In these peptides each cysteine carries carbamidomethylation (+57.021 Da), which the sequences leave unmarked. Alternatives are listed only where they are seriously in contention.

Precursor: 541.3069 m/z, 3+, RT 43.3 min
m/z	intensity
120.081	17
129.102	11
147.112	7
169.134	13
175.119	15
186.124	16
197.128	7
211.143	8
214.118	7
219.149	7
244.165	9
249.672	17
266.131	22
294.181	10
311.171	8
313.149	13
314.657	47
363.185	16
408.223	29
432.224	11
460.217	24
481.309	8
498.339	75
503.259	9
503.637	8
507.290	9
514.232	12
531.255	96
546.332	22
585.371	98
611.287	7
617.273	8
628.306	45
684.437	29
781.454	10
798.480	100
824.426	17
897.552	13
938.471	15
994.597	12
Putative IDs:
1. PTNFAPPVNVSPLIR | 0.99
PTMs: none | Molecular formula: C75H120N20O20 | Calculated monoisotopic mass: 1620.8988 Da | Mass error: +0.1 ppm | Cleavages seen: 10 of 14 | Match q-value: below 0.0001 | Observed mass: 1620.899 Da | Stretches of unproven order: P1-N3, P12-I14
Annotation: [(798.48, "y7"), (585.37, "y5"), (531.26, "b5"), (498.34, "y4"), (628.31, "b6"), (408.22, "int. PPVN"), (684.44, "y6"), (460.22, "b4"), (546.33, "y10 2+"), (249.67, "y4 2+"), (120.08, "Imm-F"), (824.43, "b8"), (186.12, "int. VN-CO"), (175.12, "y1"), (938.47, "b9"), (169.13, "int. PV-CO"), (313.15, "b3"), (897.55, "y8"), (994.60, "y9"), (514.23, "b5-NH3"), (432.22, "a4"), (781.45, "y7-NH3"), (294.18, "int. PPV"), (503.26, "a5"), (507.29, "int. PPVNV"), (311.17, "int. PVN"), (481.31, "y4-NH3"), (211.14, "int. PL"), (197.13, "int. PV"), (214.12, "int. VN")]

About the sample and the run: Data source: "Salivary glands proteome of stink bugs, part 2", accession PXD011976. The material is from Nezara viridula. Sample conditions: material: salivary glands; sex and stage: mature female; extract: soluble protein extract, trypsin digest. The peptides come from proteins digested with trypsin. Acquisition was done on Q Exactive Plus.